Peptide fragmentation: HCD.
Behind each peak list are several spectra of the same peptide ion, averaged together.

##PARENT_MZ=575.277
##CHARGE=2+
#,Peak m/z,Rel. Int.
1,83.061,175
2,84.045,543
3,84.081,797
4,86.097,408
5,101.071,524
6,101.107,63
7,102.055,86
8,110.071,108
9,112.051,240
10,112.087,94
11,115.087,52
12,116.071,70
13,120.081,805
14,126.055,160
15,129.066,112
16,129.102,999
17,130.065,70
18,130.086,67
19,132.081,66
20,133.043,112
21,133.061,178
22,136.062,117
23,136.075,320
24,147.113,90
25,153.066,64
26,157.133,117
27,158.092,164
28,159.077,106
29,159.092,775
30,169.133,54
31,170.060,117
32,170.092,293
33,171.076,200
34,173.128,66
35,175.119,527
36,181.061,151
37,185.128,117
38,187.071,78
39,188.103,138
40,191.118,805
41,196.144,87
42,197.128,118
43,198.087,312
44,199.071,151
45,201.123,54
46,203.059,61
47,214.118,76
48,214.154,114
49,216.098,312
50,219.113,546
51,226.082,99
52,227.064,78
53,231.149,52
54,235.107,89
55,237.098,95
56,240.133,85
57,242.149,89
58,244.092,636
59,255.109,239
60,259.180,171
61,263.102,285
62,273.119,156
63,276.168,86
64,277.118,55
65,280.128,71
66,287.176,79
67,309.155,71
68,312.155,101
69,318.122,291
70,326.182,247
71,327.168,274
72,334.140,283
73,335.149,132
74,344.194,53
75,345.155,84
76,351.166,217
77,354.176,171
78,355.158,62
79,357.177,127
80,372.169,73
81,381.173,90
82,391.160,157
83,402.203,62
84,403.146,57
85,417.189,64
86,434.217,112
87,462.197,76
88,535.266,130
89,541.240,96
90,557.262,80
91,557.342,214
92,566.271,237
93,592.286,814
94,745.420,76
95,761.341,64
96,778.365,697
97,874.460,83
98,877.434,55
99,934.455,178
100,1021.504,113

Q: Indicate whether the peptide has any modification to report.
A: Yes, the peptide carries carbamidomethylation on C9.

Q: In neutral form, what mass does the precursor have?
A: 1148.539 Da. Working: subtract the proton mass 1.00728 from the m/z, then multiply by 2.

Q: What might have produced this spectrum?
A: QSGVWGTVC[Carbamidomethyl]R, probability 99%

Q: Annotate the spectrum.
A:
  175.119 y1
  335.149 y2
  434.217 y3
  535.266 y4
  592.286 y5
  778.365 y6
  877.434 y7
  934.455 y8
  216.098 b2
  273.119 b3
  158.092 y1-NH3
  318.122 y2-NH3
  417.189 y3-NH3
  761.341 y6-NH3
  381.173 y6-NH3 2+
  198.087 b2-H2O
  199.071 b2-NH3
  255.109 b3-H2O
  354.176 b4-H2O
  355.158 b4-NH3
  541.240 b5-NH3
  101.071 a1
  188.103 a2
  566.271 precursor-H2O 2+
  345.155 int. WGT
  84.045 Imm-Q-NH3
  112.087 Imm-R-NH3
  133.043 Imm-C(cam)
  159.092 Imm-W

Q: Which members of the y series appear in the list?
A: y1, y2, y3, y4, y5, y6, y7 and y8.

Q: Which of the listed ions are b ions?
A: b2 and b3.

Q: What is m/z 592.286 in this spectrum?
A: What appears at m/z 592.286 is y5, namely the last 5 residues (GTVCR), charge 1+.